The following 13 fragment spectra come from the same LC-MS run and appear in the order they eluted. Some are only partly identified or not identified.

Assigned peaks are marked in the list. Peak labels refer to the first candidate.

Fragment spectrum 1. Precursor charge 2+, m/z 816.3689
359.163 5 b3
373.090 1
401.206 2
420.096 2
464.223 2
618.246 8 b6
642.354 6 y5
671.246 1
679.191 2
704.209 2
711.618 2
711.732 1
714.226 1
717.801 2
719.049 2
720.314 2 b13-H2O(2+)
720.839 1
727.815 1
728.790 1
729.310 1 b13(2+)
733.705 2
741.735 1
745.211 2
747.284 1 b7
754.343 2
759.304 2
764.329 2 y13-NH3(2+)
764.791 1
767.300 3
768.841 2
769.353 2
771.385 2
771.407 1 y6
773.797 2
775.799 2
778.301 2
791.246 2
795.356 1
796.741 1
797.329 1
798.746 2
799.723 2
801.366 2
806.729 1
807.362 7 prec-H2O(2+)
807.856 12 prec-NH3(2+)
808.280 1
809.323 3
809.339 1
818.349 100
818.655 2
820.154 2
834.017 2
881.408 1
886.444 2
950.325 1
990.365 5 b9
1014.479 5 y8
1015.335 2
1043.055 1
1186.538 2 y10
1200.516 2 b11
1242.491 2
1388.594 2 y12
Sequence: SRDSGDENEPIQER
Match confidence: 99%
Close rivals: none
Neutral mass: 1630.723 Da

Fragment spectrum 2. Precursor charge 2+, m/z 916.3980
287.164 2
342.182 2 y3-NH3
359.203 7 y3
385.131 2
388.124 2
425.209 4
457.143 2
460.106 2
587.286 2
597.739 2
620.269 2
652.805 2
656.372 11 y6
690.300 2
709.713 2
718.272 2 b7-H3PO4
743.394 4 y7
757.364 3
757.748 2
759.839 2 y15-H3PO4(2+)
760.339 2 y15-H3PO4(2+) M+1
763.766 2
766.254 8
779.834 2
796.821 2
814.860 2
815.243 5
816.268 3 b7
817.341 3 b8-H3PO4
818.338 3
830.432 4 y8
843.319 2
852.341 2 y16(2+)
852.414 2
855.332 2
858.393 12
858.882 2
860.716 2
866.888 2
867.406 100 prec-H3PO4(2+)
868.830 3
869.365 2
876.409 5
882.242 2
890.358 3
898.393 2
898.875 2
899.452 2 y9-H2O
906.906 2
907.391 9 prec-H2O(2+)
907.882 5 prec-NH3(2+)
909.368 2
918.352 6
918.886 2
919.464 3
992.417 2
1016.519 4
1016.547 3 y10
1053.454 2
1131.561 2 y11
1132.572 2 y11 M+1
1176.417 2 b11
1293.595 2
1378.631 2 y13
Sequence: KSAS(+79.97)SC(+57.02)DVSSSPSLPSR
Match confidence: 70%
Close rivals: KS(+79.97)ASSC(+57.02)DVSSSPSLPSR, 15%; KSASS(+79.97)C(+57.02)DVSSSPSLPSR, 10%
Neutral mass: 1830.781 Da

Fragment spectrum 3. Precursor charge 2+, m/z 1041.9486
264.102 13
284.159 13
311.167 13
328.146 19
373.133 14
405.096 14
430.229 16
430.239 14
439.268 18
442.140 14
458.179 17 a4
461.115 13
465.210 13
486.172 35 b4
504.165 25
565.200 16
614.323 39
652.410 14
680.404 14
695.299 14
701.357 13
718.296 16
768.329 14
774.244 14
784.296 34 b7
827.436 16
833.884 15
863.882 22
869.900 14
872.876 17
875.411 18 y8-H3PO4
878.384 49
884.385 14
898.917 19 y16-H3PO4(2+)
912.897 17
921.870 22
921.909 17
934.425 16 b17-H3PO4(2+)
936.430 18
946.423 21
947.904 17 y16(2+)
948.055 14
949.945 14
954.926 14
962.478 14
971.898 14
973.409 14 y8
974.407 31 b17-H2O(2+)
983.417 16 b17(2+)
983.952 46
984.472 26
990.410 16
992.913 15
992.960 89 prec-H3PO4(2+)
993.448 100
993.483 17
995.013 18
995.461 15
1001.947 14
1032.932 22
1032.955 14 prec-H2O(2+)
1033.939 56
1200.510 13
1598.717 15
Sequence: STHC(+57.02)PSNNVISERNS(+79.97)TTV
Match confidence: 45%
Close rivals: STHC(+57.02)PSNNVIS(+79.97)ERNSTTV, 20%; STHC(+57.02)PSNNVISERNST(+79.97)TV, 15%; STHC(+57.02)PSNNVISERNSTT(+79.97)V, 5%
Neutral mass: 2081.883 Da

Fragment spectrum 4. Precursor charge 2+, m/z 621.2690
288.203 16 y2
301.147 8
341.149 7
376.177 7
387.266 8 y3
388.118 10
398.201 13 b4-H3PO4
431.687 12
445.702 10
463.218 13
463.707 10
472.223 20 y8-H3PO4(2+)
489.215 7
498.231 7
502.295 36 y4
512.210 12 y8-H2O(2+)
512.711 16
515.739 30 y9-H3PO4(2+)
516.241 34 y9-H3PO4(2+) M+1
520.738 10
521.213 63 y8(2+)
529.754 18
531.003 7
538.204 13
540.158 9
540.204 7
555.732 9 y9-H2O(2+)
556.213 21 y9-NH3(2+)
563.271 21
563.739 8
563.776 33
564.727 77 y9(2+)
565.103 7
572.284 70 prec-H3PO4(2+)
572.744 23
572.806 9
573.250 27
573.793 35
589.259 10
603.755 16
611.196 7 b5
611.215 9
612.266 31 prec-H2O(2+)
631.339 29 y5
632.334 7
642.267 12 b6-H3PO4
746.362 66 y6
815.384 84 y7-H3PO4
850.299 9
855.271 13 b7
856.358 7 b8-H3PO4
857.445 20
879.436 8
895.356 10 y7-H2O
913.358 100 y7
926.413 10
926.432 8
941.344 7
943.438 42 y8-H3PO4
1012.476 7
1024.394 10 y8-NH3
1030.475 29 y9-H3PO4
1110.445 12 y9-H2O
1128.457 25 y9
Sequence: LSQS(+79.97)DEDVIR
Match confidence: 99%
Close rivals: none
Neutral mass: 1240.523 Da

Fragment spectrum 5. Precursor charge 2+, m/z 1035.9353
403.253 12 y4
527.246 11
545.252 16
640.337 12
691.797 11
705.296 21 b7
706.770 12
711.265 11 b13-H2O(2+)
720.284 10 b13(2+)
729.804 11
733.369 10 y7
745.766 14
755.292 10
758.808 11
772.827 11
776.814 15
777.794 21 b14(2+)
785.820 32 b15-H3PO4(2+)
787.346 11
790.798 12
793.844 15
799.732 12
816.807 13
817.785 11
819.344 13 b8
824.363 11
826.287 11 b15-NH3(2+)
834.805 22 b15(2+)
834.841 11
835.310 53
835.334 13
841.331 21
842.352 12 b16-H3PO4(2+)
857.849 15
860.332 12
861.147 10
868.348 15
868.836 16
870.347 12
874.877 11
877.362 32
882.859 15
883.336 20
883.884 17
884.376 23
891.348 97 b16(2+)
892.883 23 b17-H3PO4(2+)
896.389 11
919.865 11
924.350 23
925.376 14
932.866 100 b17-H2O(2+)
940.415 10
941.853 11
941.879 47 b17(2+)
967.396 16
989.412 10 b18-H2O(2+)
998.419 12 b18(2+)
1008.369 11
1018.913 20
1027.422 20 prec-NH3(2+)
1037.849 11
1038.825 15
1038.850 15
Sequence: TTASSQENHS(+79.97)SQTDNITLG
Match confidence: 65%
Close rivals: TTASSQENHSS(+79.97)QTDNITLG, 20%
Neutral mass: 2069.856 Da

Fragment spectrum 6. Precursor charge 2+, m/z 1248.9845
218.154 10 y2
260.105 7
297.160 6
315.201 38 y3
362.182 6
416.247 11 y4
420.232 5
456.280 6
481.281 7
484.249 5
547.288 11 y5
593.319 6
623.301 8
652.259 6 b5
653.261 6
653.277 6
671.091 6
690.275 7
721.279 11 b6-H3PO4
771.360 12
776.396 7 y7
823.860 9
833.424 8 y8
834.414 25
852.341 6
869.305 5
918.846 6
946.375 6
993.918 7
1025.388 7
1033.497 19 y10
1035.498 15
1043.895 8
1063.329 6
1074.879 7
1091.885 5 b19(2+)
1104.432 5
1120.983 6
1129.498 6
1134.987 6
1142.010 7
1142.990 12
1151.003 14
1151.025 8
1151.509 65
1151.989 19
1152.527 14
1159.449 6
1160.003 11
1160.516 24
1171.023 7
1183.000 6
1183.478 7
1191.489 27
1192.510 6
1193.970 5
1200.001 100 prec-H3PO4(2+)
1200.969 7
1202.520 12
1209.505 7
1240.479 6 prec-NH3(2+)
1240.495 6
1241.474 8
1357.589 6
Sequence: RAS(+79.97)WAS(+79.97)ENGETDAEGTQMTPAK
Match confidence: 80%
Close rivals: RAS(+79.97)WASENGET(+79.97)DAEGTQMTPAK, 10%
Neutral mass: 2495.954 Da

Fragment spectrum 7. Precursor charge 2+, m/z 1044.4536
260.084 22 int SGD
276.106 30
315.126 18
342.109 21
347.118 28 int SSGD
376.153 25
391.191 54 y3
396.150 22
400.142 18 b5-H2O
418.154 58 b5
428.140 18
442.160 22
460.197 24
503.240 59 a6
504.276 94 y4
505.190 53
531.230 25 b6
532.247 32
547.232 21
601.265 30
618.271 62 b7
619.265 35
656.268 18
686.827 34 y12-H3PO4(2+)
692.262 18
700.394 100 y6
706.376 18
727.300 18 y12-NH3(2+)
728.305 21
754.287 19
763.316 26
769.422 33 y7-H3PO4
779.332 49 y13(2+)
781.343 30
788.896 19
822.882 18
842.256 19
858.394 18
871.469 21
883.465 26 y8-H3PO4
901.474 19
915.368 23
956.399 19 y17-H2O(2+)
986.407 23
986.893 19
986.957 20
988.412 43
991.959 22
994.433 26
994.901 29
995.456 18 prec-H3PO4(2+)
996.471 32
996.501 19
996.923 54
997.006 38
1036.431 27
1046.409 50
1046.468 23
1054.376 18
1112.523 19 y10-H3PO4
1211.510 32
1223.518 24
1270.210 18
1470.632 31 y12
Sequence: ASSGDISPYDNNS(+79.97)PVLSER
Match confidence: 98%
Close rivals: none
Neutral mass: 2086.893 Da

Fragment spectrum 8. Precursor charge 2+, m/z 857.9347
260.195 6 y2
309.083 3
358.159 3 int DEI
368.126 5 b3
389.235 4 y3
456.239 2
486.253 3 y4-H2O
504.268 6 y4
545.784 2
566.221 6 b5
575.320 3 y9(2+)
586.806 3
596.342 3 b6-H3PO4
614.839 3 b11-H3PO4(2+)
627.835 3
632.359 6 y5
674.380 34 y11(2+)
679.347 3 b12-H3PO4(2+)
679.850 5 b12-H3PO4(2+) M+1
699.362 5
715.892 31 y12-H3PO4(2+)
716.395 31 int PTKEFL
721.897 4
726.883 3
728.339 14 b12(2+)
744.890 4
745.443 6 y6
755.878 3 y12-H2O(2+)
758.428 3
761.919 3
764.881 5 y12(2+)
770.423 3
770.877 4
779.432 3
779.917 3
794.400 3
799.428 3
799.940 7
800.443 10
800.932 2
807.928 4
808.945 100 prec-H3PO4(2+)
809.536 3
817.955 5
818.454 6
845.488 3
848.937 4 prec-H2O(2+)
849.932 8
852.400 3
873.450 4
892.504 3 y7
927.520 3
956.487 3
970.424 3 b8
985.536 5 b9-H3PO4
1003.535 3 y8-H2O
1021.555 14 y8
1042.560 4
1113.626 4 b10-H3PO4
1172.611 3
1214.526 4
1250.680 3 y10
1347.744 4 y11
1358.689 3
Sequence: SVT(+79.97)PTKEFLKDEIK
Match confidence: 99%
Close rivals: none
Neutral mass: 1713.855 Da

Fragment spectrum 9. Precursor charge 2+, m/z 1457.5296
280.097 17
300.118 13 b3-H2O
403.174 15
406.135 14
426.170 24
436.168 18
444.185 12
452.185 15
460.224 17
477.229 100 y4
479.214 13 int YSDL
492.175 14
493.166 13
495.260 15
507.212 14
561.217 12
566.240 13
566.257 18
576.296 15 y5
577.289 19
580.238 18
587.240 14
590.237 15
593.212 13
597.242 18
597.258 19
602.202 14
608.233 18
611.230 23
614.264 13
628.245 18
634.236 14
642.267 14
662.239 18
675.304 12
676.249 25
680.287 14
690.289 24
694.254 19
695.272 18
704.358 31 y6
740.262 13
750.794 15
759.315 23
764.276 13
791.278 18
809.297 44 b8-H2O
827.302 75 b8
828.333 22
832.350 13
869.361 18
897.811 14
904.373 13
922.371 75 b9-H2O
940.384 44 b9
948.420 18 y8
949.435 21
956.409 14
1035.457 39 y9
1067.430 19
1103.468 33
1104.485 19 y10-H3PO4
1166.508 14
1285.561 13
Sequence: ESTGSYSDLYPDS(+79.97)DDS(+79.97)SEDQVENSK
Match confidence: 70%
Close rivals: ESTGSYSDLYPDS(+79.97)DDSS(+79.97)EDQVENSK, 10%
Neutral mass: 2913.045 Da

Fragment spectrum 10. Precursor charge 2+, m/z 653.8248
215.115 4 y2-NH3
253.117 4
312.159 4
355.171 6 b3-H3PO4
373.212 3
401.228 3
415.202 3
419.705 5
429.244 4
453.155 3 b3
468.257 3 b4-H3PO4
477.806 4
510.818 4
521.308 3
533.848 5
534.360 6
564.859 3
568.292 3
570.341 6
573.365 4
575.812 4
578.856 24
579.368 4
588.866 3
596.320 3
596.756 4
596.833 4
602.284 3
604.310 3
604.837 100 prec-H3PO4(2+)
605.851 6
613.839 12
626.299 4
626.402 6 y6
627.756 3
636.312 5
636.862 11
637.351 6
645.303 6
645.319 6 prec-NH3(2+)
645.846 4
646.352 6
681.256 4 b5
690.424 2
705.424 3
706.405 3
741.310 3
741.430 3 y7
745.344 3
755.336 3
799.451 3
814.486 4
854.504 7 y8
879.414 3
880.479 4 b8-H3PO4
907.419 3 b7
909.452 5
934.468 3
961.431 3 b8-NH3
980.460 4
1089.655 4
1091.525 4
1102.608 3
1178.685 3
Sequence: RES(+79.97)LDILAPGR
Match confidence: 99%
Close rivals: none
Neutral mass: 1305.635 Da

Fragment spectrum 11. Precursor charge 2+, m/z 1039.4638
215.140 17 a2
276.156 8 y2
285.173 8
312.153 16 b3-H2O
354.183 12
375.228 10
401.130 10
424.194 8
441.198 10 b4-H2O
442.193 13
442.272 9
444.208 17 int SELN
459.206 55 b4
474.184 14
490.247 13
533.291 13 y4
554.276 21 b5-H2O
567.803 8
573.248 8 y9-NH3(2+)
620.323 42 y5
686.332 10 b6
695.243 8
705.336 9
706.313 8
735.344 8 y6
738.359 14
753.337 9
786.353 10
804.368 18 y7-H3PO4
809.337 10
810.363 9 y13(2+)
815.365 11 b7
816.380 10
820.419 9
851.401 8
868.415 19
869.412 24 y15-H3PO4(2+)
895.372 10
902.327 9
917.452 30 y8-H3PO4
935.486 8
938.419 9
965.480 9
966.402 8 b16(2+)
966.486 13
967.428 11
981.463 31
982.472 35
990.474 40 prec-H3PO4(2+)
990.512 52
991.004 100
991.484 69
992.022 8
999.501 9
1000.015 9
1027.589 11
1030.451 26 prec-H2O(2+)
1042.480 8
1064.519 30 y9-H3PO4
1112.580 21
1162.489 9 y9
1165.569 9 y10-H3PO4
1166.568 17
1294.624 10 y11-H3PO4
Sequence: EISELNETFLS(+79.97)DSEKEK
Match confidence: 99%
Close rivals: none
Neutral mass: 2076.913 Da

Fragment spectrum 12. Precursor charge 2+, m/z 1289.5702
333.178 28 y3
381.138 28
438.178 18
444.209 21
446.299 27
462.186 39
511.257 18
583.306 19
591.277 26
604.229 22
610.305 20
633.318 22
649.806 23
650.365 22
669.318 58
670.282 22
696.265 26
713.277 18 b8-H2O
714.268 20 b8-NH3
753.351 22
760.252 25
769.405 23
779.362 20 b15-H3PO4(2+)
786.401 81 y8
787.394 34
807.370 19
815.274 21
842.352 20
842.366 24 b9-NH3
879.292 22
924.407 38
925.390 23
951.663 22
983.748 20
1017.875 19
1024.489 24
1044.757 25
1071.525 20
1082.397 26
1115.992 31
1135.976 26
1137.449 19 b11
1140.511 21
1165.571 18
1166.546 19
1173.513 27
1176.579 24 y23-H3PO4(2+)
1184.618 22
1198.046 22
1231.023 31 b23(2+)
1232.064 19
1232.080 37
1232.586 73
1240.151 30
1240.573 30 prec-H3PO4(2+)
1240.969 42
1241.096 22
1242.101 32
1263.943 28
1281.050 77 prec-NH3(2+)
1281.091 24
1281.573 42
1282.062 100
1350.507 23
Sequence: QGGASQSDKT(+79.97)PEELFHPLGADSQV
Match confidence: 90%
Close rivals: none
Neutral mass: 2577.126 Da

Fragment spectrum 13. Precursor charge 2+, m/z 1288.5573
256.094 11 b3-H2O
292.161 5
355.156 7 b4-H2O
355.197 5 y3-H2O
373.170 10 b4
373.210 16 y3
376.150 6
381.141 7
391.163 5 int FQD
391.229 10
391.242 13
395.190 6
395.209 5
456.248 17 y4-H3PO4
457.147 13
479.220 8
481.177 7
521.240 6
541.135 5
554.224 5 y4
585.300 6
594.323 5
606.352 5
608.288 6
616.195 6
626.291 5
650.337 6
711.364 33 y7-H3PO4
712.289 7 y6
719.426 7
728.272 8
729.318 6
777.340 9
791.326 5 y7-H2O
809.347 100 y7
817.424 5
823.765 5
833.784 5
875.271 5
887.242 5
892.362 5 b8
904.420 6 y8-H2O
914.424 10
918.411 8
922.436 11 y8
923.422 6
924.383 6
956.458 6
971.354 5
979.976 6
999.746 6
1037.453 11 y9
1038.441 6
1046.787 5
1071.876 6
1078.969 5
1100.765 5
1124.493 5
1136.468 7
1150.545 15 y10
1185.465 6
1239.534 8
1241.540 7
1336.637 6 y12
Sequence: DASVFQDESNM(+15.99)SVLDIPSAT(+79.97)PEK
Match confidence: 90%
Close rivals: none
Neutral mass: 2575.100 Da

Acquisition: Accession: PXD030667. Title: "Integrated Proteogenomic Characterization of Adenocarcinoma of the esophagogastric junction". Species: Homo sapiens. Digestion enzyme: trypsin. Analysis was carried out on autoflex.